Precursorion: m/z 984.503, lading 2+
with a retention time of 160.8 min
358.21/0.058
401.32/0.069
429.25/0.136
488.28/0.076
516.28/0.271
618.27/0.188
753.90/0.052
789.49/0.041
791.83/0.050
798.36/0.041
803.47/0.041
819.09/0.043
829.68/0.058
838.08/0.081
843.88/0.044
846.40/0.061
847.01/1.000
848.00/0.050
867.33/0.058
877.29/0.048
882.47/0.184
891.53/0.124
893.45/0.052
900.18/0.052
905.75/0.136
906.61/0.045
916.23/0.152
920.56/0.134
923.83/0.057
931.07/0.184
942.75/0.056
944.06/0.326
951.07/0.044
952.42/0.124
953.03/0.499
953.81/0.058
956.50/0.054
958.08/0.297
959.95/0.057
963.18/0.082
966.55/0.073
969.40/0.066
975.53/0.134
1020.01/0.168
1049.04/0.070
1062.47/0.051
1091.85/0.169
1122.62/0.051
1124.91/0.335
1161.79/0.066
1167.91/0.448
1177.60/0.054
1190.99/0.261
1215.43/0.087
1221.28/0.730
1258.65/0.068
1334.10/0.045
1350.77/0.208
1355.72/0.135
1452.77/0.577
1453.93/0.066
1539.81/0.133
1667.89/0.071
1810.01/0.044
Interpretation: [TMT6plex]-AGASPPPVSELDRADAW
P(correct): 0.99
Modified residues: a TMT 6/10/11-plex tag on the N-terminus | Theoretical neutral mass: 1966.9951 Da | Bonds covered: 11 of 16 | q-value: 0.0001 | Organism: Rattus norvegicus
Ion assignments: 358.21 -> b2 | 401.32 -> a3 | 429.25 -> b3 | 516.28 -> b4 | 618.27 -> y5 | 789.49 -> b7-18 | 838.08 -> b15-18^2+ | 846.40 -> y7 | 847.01 -> b15^2+ | 882.47 -> b16^2+ | 906.61 -> b8 | 1062.47 -> y9 | 1122.62 -> b10 | 1258.65 -> y11 | 1350.77 -> b12 | 1355.72 -> y12 | 1452.77 -> y13 | 1453.93 -> y13 iso1 | 1539.81 -> y14 | 1667.89 -> y16

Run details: Sample origin: Rattus norvegicus. The peptides come from proteins digested with trypsin. Acquisition: CID on Orbitrap Fusion Lumos. The fragment scans are low resolution (about ±0.5 m/z).